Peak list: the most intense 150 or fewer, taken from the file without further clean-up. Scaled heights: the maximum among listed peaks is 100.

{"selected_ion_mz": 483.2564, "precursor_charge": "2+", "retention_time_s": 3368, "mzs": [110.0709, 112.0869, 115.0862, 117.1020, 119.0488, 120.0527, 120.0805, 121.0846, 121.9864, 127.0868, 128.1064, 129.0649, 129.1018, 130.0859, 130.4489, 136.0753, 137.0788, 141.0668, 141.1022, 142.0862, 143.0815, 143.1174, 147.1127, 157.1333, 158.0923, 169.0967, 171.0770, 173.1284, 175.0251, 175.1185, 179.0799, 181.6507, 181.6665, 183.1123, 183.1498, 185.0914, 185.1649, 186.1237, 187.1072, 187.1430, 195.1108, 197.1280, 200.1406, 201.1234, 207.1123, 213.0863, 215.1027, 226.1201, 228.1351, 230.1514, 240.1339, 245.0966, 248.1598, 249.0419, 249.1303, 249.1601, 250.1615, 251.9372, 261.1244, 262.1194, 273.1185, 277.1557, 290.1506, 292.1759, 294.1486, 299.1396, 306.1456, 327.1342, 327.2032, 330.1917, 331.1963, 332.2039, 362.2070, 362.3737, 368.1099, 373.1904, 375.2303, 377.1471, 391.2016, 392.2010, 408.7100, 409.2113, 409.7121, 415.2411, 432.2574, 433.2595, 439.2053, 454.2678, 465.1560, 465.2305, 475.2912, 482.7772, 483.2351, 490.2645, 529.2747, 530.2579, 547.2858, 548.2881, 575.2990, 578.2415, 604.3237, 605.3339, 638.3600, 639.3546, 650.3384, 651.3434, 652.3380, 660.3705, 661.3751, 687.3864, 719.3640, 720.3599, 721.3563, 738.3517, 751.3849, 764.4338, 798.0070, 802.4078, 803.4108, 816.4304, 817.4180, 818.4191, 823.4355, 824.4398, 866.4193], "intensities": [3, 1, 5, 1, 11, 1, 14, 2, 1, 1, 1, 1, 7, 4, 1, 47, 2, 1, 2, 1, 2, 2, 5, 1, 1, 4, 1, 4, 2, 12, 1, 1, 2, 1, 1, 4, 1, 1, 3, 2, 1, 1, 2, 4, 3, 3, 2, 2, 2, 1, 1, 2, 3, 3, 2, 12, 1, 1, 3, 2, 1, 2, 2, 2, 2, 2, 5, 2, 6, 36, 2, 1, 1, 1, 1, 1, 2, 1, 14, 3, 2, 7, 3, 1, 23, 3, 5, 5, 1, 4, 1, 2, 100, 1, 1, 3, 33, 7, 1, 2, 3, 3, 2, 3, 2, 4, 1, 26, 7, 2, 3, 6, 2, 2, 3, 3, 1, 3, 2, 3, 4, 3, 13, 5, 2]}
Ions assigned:
- 175.12: y1 +R
- 375.23: y3 +SL
- 432.26: y4 +G
- 547.29: y5 +D
- 660.37: y6 +L
- 823.44: y7 +Y
- 143.08: b2 +AA
- 306.15: b3 +Y
- 158.09: y1-17
- 529.27: y5-18
- 530.26: y5-17
- 115.09: a2
- 112.09: immonium R-17
- 136.08: immonium Y
- 137.08: immonium Y isotope
- 433.26: y4 isotope
- 548.29: y5 isotope
- 661.38: y6 isotope
- 824.44: y7 isotope
First choice: AAYLDGSLR (99%)
Share of listed intensity explained: 32%
Taxon: Mycobacterium tuberculosis
Precursor neutral mass: 964.498 Da

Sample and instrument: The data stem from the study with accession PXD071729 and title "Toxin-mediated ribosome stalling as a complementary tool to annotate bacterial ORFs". The specimen is from Mycobacterium tuberculosis H37Rv. Proteins were subjected to digestion with trypsin. Tandem mass spectra were obtained on Orbitrap Eclipse.